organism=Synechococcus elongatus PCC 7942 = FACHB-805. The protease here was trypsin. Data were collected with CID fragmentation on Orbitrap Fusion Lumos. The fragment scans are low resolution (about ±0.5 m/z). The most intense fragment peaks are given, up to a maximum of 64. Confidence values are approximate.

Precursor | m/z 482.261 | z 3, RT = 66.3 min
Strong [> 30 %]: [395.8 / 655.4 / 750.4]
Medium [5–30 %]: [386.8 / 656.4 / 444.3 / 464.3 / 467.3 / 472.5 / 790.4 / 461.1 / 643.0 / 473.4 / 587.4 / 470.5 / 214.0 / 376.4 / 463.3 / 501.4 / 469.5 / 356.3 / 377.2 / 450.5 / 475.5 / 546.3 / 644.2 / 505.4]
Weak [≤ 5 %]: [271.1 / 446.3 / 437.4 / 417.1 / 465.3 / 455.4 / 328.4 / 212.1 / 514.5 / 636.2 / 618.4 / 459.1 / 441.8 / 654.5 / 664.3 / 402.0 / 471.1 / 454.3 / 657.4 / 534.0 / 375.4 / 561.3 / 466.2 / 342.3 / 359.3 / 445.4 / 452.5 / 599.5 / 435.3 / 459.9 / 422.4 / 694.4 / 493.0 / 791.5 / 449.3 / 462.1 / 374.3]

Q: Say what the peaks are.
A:
y6-H2O++: 386.8
y6++: 395.8
b2: 444.3
b2 M+1: 445.4
y4: 546.3
b4: 655.4
b4 M+1: 656.4
y6: 790.4
y6 M+1: 791.5

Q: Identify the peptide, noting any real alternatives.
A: [TMT6plex]-TIPNPM[Oxidation]ELER
Confidence in the match: 99%

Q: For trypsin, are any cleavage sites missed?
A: No missed sites.

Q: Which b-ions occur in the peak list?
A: b2 and b4.

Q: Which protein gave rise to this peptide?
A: Nif11 domain-containing protein (Synpcc7942_2366, Q31KM3), residues 73 to 82.